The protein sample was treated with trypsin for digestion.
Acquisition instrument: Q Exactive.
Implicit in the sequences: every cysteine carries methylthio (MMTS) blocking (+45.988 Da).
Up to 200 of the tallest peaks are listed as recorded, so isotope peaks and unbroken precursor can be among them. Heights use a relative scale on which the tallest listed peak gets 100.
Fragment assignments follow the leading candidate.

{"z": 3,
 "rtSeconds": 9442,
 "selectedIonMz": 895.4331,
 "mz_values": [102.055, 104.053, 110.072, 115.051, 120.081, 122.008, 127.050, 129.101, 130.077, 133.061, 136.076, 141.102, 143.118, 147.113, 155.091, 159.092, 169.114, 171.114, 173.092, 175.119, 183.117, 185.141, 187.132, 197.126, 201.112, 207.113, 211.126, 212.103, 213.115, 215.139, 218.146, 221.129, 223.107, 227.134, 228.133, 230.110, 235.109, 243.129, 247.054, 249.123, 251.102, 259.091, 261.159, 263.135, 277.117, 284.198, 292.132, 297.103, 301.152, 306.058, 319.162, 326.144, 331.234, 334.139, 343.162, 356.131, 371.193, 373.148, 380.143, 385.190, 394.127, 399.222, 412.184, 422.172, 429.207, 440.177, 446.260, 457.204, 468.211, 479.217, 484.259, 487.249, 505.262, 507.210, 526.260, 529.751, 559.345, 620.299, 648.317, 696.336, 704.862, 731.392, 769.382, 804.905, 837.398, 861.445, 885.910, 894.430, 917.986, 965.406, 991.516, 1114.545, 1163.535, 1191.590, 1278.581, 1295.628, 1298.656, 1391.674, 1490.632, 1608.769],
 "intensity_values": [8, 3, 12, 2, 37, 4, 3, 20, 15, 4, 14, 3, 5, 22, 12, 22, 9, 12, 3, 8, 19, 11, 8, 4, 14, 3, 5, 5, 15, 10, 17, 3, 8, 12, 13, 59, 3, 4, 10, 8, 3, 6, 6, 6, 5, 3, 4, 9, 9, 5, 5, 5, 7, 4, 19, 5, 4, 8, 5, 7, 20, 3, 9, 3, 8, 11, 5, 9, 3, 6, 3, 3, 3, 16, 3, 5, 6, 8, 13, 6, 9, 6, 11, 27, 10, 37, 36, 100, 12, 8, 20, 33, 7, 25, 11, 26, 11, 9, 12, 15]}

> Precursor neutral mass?
The neutral mass is 2683.277 Da, from (m/z − 1.00728) × 3.

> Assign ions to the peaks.
147.113 y1 +K | 331.234 y3 +IA | 446.260 y4 +D | 559.345 y5 +L | 731.392 y7 +GD | 1295.628 y12 | 648.317 y12^2+ | 704.862 y13^2+ +I | 769.382 y14^2+ +E | 804.905 y15^2+ +A | 861.445 y16^2+ +I | 917.986 y17^2+ +I | 991.516 y18^2+ +F | 1114.545 y20^2+ +PC | 171.114 b2 +IG | 228.133 b3 +G | 343.162 b4 +D | 457.204 b5 +N | 129.101 y1-18 | 440.177 b5-17 | 143.118 a2 | 429.207 a5 | 371.193 AEIG internal | 394.127 PCF internal | 507.210 PCFI internal | 102.055 immonium E | 110.072 immonium H | 120.081 immonium F

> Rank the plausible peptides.
  IGGDNPCFIIAEIGQNHQGDLDIAK (near certain)

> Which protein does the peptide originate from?
N-acetylneuraminate-9-phosphate synthase (NANS, Q5ZMH8), residues 13 to 37.

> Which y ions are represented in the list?
y1, y3, y4, y5, y7, y12, y13, y14, y15, y16, y17, y18 and y20.